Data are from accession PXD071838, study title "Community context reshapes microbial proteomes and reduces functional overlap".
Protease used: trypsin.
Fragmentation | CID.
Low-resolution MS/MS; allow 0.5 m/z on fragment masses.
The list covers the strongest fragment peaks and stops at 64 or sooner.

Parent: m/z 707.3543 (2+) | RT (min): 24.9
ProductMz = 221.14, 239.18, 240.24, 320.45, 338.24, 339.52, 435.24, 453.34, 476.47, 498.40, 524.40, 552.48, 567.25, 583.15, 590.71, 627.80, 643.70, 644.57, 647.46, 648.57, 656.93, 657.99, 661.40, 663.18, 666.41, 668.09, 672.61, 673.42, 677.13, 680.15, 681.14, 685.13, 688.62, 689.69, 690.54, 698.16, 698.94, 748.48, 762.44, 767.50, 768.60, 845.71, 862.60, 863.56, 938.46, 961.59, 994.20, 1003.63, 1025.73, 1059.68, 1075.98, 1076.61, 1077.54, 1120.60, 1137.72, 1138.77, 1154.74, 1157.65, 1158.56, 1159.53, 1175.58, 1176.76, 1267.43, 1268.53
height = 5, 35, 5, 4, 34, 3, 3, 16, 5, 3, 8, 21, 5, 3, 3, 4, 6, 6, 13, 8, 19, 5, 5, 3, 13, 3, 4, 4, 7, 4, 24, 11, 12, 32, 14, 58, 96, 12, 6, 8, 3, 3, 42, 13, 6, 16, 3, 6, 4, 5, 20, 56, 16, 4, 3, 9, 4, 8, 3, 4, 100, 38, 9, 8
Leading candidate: THVDVNTGNSLEK, firm
Mods: none
Monoisotopic mass: 1412.6896 Da
Error: +3.2 ppm
Matched intensity: 62%
Order taken from the database: G8-N9, S10-L11, E12-K13
Peak assignments: b2-H2O at 221.14, b2 at 239.18, b3 at 338.24, b4-H2O at 435.24, b4 at 453.34, y4 at 476.47, a5 at 524.40, b5 at 552.48, y6 at 647.46, y12^2 at 656.93, b6 at 666.41, p-H2O^2 at 698.16, y7 at 748.48, b7 at 767.50, b7 iso1 at 768.60, y8 at 862.60, y8 iso1 at 863.56, b9 at 938.46, y9 at 961.59, y10-NH3 at 1059.68, y10 at 1076.61, y10 iso1 at 1077.54, b11-H2O at 1120.60, b11 at 1138.77, y11-H2O at 1157.65, y11 at 1175.58, y11 iso1 at 1176.76